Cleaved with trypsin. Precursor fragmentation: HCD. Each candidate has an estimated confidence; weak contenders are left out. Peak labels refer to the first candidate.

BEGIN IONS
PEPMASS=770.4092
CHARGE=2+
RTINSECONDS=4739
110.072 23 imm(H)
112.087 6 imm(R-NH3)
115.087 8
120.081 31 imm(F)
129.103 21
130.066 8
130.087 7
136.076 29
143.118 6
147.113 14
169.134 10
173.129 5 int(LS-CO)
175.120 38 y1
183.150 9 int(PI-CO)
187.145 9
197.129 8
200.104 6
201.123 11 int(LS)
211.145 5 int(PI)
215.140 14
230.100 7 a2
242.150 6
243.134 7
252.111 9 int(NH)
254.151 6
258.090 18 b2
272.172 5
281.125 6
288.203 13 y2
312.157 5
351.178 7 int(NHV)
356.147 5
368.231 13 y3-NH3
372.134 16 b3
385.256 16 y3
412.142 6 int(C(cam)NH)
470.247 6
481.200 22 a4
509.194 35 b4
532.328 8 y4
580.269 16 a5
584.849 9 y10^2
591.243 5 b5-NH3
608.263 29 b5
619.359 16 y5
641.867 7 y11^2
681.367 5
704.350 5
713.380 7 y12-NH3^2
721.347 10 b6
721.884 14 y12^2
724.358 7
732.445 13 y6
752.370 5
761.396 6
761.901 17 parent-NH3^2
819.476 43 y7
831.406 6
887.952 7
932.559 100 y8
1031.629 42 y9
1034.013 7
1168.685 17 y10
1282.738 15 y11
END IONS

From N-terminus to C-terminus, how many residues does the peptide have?
Peptide length = 13 residues.

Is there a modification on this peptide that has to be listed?
Yes, namely carbamidomethylation on C2.

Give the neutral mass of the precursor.
By the relation M = (m/z − 1.00728) × 2, M is 1538.804 Da.

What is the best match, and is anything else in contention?
PC(cam)NHVLSLSFPIR (prob. 99%)

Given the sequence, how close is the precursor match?
Computed m/z 770.4087, giving +0.7 ppm error.